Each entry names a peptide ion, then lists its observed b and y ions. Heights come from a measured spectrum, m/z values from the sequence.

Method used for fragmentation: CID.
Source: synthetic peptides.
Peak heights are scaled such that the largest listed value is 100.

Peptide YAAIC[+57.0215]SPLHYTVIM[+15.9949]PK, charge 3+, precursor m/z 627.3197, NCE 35
(235.108 9) <b2>
(244.166 1) <y2>
(302.180 1) <y5^2+>
(306.145 7) <b3>
(352.704 1) <y6^2+>
(391.201 5) <y3>
(419.229 3) <b4>
(434.236 1) <y7^2+>
(502.765 1) <y8^2+>
(504.285 1) <y4>
(507.247 1) <b9^2+>
(559.307 1) <y9^2+>
(579.260 1) <b5>
(588.779 1) <b10^2+>
(603.353 1) <y5>
(607.834 5) <y10^2+>
(651.350 10) <y11^2+>
(666.292 1) <b6>
(688.837 1) <b12^2+>
(704.401 1) <y6>
(731.365 55) <y12^2+>
(745.379 1) <b13^2+>
(763.344 1) <b7>
(787.907 29) <y13^2+>
(818.897 1) <b14^2+>
(823.426 100) <y14^2+>
(858.944 10) <y15^2+>
(867.423 1) <b15^2+>
(867.464 1) <y7>
(876.428 1) <b8>
(1004.523 1) <y8>
(1013.487 1) <b9>
(1214.660 1) <y10>
(1277.598 1) <b11>
(1301.692 1) <y11>
(1489.751 1) <b13>

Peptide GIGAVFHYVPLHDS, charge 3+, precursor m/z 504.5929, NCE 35
(171.113 5) <b2>
(221.077 1) <y2>
(228.134 1) <b3>
(236.114 1) <y4^2+>
(284.640 2) <y5^2+>
(299.171 2) <b4>
(334.174 1) <y6^2+>
(341.687 1) <b7^2+>
(358.136 1) <y3>
(398.240 3) <b5>
(415.706 1) <y7^2+>
(423.219 1) <b8^2+>
(471.220 1) <y4>
(472.753 15) <b9^2+>
(484.235 1) <y8^2+>
(521.279 1) <b10^2+>
(545.308 1) <b6>
(557.769 8) <y9^2+>
(568.273 17) <y5>
(577.821 1) <b11^2+>
(607.304 8) <y10^2+>
(642.822 3) <y11^2+>
(646.351 1) <b12^2+>
(667.341 1) <y6>
(671.333 100) <y12^2+>
(682.367 1) <b7>
(703.864 1) <b13^2+>
(830.404 1) <y7>
(845.430 1) <b8>
(944.499 1) <b9>
(967.463 1) <y8>
(1114.532 1) <y9>
(1154.636 1) <b11>

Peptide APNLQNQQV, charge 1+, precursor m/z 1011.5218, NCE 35
(283.140 1) <b3>
(374.203 4) <y3>
(396.224 11) <b4>
(488.246 10) <y4>
(524.283 49) <b5>
(616.305 22) <y5>
(638.326 55) <b6>
(729.389 30) <y6>
(766.384 77) <b7>
(843.432 41) <y7>
(894.443 100) <b8>
(940.485 16) <y8>

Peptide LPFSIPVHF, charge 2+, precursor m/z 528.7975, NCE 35
(166.086 2) <y1>
(211.144 8) <b2>
(250.137 1) <y4^2+>
(303.145 10) <y2>
(306.679 1) <y5^2+>
(350.195 1) <y6^2+>
(358.213 7) <b3>
(402.214 1) <y3>
(423.729 10) <y7^2+>
(445.245 18) <b4>
(446.258 57) <b8^2+>
(472.255 100) <y8^2+>
(499.266 35) <y4>
(558.329 9) <b5>
(612.350 10) <y5>
(655.381 1) <b6>
(699.382 20) <y6>
(754.450 10) <b7>
(846.451 29) <y7>
(891.509 3) <b8>
(943.504 3) <y8>

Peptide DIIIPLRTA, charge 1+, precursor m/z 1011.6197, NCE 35
(342.202 2) <b3>
(347.204 1) <y3>
(455.286 1) <b4>
(460.288 1) <y4>
(552.339 1) <b5>
(557.341 7) <y5>
(665.423 1) <b6>
(670.425 3) <y6>
(783.509 4) <y7>
(821.524 10) <b7>
(896.593 100) <y8>
(922.572 7) <b8>